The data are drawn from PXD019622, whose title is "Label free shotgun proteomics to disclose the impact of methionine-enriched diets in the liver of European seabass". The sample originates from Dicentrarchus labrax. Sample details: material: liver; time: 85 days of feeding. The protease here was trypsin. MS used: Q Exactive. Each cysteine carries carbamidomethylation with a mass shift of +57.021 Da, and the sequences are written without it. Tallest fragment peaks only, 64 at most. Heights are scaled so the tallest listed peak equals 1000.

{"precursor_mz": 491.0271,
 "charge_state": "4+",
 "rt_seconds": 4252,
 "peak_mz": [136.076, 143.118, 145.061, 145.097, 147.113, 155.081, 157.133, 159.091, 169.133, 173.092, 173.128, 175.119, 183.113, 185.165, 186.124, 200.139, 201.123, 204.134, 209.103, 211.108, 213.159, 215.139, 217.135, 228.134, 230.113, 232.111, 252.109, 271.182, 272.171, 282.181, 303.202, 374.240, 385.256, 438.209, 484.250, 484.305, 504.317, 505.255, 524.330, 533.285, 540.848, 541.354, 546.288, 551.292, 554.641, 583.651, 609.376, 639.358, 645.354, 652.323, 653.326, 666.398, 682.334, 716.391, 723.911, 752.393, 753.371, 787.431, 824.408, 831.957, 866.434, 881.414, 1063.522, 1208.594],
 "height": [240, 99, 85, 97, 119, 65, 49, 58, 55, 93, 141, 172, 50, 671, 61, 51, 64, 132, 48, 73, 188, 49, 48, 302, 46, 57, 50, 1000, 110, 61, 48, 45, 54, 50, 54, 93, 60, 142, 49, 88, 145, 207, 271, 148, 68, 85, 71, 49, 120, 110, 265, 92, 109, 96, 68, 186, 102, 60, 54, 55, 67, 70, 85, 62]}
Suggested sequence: LVSGGTDNHLVLVDLRPR
Estimated probability: 99%
Modifications: none
Elemental formula: C85H145N27O26
Theoretical neutral mass: 1960.0854 Da
Intensity explained: 44%
Bonds covered: 10 of 17
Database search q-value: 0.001
Source protein: glycine hydroxymethyltransferase (LOC127377667, A0A8C4H5R4)
Protein's organism: Dicentrarchus labrax
Measured neutral mass: 1960.079 Da
Stretches of unproven order: L1-V2, G4-T6, V11-D14, L15-R16
Ion assignments:
int(SG)	145.061
y1	175.119
a2	185.165
b2	213.159
int(NH)	252.109
y4²⁺	271.182
y2	272.171
b3-H2O	282.181
y8²⁺	484.305
y4-NH3	524.330
y9²⁺	540.848
y4	541.354
y15³⁺	554.641
y16³⁺	583.651
y10²⁺	609.376
y5-NH3	639.358
y11²⁺	666.398
y12²⁺	723.911
b9	881.414